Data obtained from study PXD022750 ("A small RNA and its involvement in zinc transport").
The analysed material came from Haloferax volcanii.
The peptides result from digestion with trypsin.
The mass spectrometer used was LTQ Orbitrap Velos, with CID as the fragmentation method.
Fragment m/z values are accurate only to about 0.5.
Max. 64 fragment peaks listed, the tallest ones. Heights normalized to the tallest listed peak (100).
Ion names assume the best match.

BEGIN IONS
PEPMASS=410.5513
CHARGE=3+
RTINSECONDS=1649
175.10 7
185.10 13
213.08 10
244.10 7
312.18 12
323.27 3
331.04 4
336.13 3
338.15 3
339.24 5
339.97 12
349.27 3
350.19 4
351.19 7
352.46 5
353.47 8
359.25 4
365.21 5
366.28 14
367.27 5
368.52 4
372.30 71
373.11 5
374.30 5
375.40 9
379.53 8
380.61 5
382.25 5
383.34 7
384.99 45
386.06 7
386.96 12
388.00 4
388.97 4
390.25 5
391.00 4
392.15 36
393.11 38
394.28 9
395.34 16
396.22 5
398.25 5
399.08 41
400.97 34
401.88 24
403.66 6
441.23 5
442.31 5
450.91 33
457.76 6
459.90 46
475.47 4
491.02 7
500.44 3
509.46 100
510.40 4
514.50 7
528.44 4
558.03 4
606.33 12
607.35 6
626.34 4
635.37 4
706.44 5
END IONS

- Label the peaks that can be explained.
  y1: 175.10
a2: 185.10
b2: 213.08
y2 or b3: 312.18
y8^3: 339.97
b6^2: 353.47
y9^3: 372.30
y3-H2O: 393.11
y3-H2O 13C: 394.28
y6^2: 395.34
b4: 441.23
b8-H2O^2 or y7-H2O^2: 450.91
y7^2 or b8^2: 459.90
y8^2: 509.46
b6: 706.44

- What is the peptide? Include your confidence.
  DPVEQHLVHR (almost certain)

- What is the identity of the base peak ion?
  The ion y8^2 gives the peak at m/z 509.46; it corresponds to the last 8 residues (VEQHLVHR), charge 2+.